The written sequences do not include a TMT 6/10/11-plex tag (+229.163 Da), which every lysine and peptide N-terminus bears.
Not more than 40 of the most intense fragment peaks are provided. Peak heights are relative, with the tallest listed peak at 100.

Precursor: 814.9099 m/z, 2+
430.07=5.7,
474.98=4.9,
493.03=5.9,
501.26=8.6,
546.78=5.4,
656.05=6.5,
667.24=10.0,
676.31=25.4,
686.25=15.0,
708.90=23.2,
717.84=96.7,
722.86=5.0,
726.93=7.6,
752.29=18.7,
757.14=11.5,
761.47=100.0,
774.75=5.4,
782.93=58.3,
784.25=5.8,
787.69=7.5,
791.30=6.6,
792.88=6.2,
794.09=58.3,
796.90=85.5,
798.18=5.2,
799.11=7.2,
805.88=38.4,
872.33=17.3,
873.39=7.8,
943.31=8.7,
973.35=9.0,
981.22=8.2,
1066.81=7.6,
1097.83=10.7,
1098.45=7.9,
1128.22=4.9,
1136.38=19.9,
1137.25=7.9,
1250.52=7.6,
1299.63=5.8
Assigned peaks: 430.07 (b_2), 493.03 (y_5), 501.26 (b_3), 656.05 (y_6), 686.25 (b_6), 757.14 (y_7), 805.88 (parent-H2O 2+), 872.33 (b_7), 873.39 (b_7 13C), 943.31 (y_8), 973.35 (b_8), 1128.22 (y_11), 1136.38 (b_9), 1137.25 (b_9 13C), 1250.52 (b_10)
Ranked matches:
#1 TVAGGAWTYNTTSA 99%
Modifications: only the fixed ones | Chemical formula: C69[13C]4H110N17[15N]O24 | Calculated mass: 1627.8045 Da | Mass error: +0.5 ppm | Intensity explained: 23% | Cleavage: one end was not made by the enzyme | Stretches of unproven order: T1-V2, G4-A6, T11-A14

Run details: The specimen is from Homo sapiens. The sample: strain: WM3918; material: melanoma cells; genotype: CRKL overexpression; extract: anti-V5 immunoprecipitation; multiplexed groups: V5-tagged CRKL bait (6 replicates) and untagged CRKL control (5 replicates). Enzyme: trypsin. Fragment spectra were generated by CID and measured on Orbitrap Fusion Lumos. MS2 resolution: low (0.5 m/z tolerance).